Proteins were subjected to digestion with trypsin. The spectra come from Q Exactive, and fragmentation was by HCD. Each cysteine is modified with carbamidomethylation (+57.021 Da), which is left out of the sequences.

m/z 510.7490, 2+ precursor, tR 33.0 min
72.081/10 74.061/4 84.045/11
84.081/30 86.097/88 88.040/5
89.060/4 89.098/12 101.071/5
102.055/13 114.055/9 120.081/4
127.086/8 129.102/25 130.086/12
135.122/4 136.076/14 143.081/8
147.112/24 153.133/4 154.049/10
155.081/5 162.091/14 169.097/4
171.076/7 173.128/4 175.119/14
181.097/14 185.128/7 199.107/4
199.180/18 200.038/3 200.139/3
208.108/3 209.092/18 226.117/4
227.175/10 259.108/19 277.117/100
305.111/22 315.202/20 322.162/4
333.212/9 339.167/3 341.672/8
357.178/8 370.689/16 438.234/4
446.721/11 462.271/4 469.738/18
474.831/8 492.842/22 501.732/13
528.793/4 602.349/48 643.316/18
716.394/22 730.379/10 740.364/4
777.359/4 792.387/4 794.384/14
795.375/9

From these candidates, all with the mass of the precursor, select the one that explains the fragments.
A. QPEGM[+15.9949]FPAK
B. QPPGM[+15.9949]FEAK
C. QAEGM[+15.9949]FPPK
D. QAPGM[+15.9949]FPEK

A

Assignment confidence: strong, 90%
Peak assignments: 84.045 = imm. E-H2O; 84.081 = imm. K-NH3; 101.071 = a1+; 102.055 = imm. E; 120.081 = imm. F; 129.102 = y1-H2O+; 130.086 = y1-NH3+; 147.112 = y1+; 200.139 = y2-H2O+; 208.108 = b2-H2O+; 209.092 = b2-NH3+; 226.117 = b2+; 315.202 = y3+; 446.721 = y8++; 462.271 = y4+; 501.732 = p-H2O++; 777.359 = y7-H2O+; 795.375 = y7+